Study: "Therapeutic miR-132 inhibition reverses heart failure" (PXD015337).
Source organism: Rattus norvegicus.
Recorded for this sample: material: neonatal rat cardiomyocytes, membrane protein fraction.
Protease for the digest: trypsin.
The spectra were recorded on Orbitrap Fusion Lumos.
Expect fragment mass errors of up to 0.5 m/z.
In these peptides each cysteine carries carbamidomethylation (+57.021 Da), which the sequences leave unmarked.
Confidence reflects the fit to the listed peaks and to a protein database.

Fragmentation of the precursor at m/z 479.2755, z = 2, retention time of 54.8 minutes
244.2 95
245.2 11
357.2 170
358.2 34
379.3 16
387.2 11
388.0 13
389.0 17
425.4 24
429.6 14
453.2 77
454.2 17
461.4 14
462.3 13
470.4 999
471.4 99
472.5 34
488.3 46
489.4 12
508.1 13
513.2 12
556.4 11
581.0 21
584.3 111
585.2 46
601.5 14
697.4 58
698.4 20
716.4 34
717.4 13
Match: QLDLMLPK
Assignment confidence: 99%
Calculated mass: 956.5365 Da; Explained intensity: 81%; Neutral mass: 956.536 Da
Ion assignments: 244.2 y2+, 357.2 b3+ or y3+, 453.2 b4-NH3+, 454.2 b4-NH3+ isotope, 470.4 prec-H2O++, 488.3 y4+, 489.4 y4+ isotope, 584.3 b5-NH3+, 585.2 b5-NH3+ isotope, 697.4 b6-NH3+, 716.4 y6+, 717.4 y6+ isotope